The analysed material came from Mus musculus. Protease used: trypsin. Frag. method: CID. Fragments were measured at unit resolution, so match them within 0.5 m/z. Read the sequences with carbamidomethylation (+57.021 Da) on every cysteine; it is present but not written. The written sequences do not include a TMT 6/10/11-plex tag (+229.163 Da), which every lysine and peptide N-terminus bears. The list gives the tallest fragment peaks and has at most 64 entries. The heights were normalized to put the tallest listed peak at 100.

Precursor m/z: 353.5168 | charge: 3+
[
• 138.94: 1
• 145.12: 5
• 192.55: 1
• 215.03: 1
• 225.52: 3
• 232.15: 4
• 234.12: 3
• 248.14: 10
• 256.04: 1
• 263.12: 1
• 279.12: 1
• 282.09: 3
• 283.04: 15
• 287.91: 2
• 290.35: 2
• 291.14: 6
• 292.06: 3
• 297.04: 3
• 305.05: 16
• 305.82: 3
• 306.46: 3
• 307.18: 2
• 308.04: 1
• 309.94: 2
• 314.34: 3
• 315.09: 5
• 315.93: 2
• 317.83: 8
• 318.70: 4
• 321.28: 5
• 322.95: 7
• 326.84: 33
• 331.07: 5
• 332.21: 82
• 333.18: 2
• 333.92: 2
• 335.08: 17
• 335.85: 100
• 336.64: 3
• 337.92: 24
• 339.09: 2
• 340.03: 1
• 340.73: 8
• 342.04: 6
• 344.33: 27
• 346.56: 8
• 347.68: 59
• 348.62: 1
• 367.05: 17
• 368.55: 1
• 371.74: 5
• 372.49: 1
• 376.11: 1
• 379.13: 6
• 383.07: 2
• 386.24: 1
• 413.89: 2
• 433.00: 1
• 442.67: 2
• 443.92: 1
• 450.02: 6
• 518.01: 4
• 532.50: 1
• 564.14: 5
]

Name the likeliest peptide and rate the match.
- HQNAM[Oxidation]GR | 98%

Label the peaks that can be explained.
232.15 = y_2, 379.13 = y_3, 450.02 = y_4, 225.52 = y_4²⁺, 564.14 = y_5, 283.04 = y_5²⁺, 346.56 = y_6²⁺, 367.05 = b_1, 248.14 = b_2²⁺, 305.05 = b_3²⁺, 340.73 = b_4²⁺, 442.67 = b_6²⁺, 347.68 = precursor-H2O³⁺

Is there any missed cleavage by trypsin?
Count: 0.

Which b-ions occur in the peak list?
b1, b2, b3, b4 and b6.

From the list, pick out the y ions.
y2, y3, y4, y5 and y6.

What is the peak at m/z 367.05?
What appears at m/z 367.05 is b_1, namely the first residue (H), charge 1+.